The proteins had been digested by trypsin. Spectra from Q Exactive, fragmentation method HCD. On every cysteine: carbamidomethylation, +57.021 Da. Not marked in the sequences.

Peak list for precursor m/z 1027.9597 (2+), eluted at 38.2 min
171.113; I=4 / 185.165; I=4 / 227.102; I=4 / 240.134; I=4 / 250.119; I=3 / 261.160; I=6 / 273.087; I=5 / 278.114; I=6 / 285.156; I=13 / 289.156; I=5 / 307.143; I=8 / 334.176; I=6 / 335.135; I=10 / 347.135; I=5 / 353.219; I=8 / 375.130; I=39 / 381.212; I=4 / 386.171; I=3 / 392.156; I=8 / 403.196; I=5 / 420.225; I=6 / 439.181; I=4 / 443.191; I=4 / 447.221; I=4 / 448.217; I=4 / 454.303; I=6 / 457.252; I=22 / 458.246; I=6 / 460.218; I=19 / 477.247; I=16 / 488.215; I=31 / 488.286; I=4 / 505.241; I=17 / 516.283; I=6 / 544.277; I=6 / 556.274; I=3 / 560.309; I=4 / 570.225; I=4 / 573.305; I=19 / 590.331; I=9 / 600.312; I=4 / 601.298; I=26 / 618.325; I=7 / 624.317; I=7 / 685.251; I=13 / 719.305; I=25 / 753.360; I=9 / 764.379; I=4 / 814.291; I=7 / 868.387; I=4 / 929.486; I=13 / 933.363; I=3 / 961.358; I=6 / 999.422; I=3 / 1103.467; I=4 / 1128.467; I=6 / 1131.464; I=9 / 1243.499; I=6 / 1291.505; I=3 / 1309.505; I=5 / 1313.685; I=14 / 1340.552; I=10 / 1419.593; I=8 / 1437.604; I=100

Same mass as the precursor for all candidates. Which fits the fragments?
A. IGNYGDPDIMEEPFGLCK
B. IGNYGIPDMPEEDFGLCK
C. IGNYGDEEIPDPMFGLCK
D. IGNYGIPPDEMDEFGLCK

Choose D, IGNYGIPPDEMDEFGLCK. b and y ions matched in the spectrum: 8 for A, 13 for B, 8 for C and 17 for D.

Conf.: secure
Explained peaks:
- 307.14: y2+
- 420.23: y3+
- 477.25: y4+
- 624.32: y5+
- 753.36: y6+
- 868.39: y7+
- 999.42: y8+
- 1128.47: y9+
- 1243.50: y10+
- 1340.55: y11+
- 1437.60: y12+
- 719.31: y12++
- 171.11: b2+
- 285.16: b3+
- 448.22: b4+
- 505.24: b5+
- 618.33: b6+
- 460.22: y4-NH3+
- 1419.59: y12-H2O+
- 488.22: b5-NH3+
- 600.31: b6-H2O+
- 601.30: b6-NH3+
- 590.33: a6+
- 250.12: internal NY-CO
- 278.11: internal NY
- 334.18: internal YGI
- 335.14: internal GNY
- 392.16: internal GNYG
- 439.18: internal PPDE
- 447.22: internal EFGL
- 570.23: internal PPDEM
- 685.25: internal PPDEMD